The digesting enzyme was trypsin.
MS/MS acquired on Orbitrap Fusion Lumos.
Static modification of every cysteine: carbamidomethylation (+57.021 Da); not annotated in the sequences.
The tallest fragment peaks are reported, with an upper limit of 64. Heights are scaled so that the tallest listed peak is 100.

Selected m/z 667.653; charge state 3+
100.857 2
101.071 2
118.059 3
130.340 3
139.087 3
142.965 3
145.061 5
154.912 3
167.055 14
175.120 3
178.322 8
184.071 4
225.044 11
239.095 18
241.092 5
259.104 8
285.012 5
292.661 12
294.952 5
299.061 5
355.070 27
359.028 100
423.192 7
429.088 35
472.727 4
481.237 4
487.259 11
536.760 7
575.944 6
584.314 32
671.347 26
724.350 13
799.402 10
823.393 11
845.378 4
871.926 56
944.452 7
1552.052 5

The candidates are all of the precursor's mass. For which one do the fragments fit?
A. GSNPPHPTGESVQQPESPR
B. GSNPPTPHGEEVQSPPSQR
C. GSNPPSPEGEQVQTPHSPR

Result: B, GSNPPTPHGEEVQSPPSQR.

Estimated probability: 99%
Fragment assignments: 101.07 = Q immonium; 145.06 = b2; 175.12 = y1; 241.09 = b3-H2O; 259.10 = b3; 292.66 = y5(2+); 423.19 = b9(2+); 487.26 = y4; 584.31 = y5; 671.35 = y6; 724.35 = y13(2+); 799.40 = y7; 823.39 = y15(2+); 845.38 = b9; 871.93 = y16(2+)